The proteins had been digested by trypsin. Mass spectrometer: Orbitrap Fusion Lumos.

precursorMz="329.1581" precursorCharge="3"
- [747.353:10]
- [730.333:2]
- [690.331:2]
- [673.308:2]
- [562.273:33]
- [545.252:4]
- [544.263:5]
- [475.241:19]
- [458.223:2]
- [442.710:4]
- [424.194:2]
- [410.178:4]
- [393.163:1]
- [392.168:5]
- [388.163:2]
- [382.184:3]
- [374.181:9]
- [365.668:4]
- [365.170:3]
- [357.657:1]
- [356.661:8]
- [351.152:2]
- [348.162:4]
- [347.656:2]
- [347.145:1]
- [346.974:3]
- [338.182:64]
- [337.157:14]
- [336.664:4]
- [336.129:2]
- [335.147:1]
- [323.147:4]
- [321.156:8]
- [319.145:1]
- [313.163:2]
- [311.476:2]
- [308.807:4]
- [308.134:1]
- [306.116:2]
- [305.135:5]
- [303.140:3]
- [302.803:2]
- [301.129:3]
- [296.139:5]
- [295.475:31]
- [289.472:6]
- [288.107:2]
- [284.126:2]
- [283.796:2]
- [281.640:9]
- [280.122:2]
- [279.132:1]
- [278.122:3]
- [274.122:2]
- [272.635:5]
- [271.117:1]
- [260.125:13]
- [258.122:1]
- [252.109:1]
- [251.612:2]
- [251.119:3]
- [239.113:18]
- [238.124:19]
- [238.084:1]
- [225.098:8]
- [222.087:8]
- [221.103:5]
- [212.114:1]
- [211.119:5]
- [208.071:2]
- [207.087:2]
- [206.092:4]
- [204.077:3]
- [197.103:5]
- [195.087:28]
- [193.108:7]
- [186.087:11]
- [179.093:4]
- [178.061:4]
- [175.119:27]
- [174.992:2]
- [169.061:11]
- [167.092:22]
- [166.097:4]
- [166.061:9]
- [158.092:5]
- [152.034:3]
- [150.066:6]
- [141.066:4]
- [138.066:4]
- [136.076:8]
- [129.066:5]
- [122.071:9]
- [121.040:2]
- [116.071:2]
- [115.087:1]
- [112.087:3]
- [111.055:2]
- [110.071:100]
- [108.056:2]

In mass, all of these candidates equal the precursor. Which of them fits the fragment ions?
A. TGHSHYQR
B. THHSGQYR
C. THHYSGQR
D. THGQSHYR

Candidate D, THGQSHYR.

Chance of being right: 99%
Peak identities: imm(H) (110.071) | b_2-18^2+ (111.055) | imm(R-17) (112.087) | imm(Y) (136.076) | y_1-17 (158.092) | int(HG-28) (167.092) | y_1 (175.119) | int(GQ) (186.087) | int(HG) (195.087) | int(SH-28) (197.103) | int(SH-18) (207.087) | a_2 (211.119) | b_2-18 (221.103) | int(SH) (225.098) | y_3^2+ (238.124) | b_2 (239.113) | y_4-18^2+ (272.635) | b_3-18 (278.122) | y_4^2+ (281.640) | y_7^3+ (295.475) | int(HY) (301.129) | y_2-17 (321.156) | int(HGQ) (323.147) | y_5-18^2+ (336.664) | y_5-17^2+ (337.157) | y_2 (338.182) | y_6-17^2+ (365.668) | y_6^2+ (374.181) | int(SHY) (388.163) | int(HGQS) (410.178) | b_4 (424.194) | y_7^2+ (442.710) | y_3 (475.241) | y_4-18 (544.263) | y_4-17 (545.252) | y_4 (562.273) | y_5-17 (673.308) | y_5 (690.331) | y_6-17 (730.333) | y_6 (747.353)